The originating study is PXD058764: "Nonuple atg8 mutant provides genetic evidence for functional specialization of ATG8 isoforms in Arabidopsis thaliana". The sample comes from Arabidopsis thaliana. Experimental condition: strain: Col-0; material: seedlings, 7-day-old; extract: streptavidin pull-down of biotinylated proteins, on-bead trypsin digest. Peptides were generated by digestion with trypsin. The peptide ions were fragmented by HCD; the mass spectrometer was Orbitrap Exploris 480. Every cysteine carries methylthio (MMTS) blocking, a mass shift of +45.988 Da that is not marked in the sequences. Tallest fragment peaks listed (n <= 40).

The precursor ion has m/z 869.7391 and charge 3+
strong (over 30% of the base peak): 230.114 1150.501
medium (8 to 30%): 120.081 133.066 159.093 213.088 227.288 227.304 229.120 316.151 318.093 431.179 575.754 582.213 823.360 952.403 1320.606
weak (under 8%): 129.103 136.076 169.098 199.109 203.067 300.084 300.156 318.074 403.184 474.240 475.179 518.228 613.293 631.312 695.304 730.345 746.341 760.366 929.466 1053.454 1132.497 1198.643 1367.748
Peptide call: DSDIIGSQIMGAVGIPTEQLCSGNR - 90%
Modified residues: only the fixed ones
Chemical formula: C106H179N31O39S3
Monoisotopic mass: 2606.2139 Da
Precursor error: -7.0 ppm
Explained intensity: 51%
Precursor neutral mass: 2606.195 Da
Stretches of unproven order: D1-S2, I5-I9, M10-V13, G14-I15, C21-R25
Peaks accounted for:
mz,ion
1150.50,y10
575.75,y10(2+)
318.09,b3
431.18,b4
1320.61,y12
823.36,y7
229.12,int(DI)
316.15,int(SDI)
952.40,y8
582.21,y5
1053.45,y9
403.18,a4
695.30,y6
518.23,y9-H2O(2+)
203.07,b2
300.08,b3-H2O
929.47,b9
1132.50,y10-H2O
199.11,int(PT)